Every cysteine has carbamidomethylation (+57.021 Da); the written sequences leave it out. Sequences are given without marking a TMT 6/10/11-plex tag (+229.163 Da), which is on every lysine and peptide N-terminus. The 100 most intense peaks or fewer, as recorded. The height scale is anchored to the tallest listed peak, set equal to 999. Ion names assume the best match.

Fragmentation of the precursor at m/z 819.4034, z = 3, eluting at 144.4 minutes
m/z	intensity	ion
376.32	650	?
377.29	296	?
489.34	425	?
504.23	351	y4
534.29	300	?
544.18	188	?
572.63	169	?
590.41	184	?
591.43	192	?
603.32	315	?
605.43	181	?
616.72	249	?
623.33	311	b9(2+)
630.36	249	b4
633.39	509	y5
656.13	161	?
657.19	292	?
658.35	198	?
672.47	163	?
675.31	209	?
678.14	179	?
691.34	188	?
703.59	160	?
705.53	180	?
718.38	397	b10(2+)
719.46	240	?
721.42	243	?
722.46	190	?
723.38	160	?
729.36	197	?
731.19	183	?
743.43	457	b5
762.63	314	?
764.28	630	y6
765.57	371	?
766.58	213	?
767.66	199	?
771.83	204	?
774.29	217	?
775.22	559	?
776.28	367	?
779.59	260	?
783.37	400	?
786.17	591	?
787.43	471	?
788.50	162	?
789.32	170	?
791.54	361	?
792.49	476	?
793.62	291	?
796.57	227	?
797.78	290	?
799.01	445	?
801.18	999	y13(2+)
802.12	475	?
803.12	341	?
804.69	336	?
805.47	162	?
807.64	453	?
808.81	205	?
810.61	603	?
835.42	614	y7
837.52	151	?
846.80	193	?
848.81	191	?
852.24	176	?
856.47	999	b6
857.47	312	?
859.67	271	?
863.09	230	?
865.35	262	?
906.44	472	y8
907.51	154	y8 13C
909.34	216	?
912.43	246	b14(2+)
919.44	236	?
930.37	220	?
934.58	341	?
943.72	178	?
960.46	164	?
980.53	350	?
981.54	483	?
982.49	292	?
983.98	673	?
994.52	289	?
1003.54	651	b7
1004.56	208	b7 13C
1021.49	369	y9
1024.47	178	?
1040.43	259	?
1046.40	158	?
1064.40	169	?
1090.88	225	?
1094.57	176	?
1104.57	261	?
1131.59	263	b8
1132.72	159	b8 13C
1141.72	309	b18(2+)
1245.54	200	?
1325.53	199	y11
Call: LASEILM(ox)QNW(kyn)DAAMEDLTR (0.90)
Molecular formula: C101[13C]4H171N26[15N]O36S2
Monoisotopic mass: 2455.1926 Da
Bonds covered: 13 of 18
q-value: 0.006
Protein match: Eukaryotic translation initiation factor 3 subunit E (EIF3E, P60228)
Residues: 173-191
Neutral mass: 2455.188 Da
Order not fixed by the main ion series: L1-E4, D16-T18

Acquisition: Sample origin: Homo sapiens. Sample details: fraction: 18. Proteins were digested with trypsin. Fragmentation by CID; spectra measured on Orbitrap Fusion Lumos. Expect fragment mass errors of up to 0.5 m/z.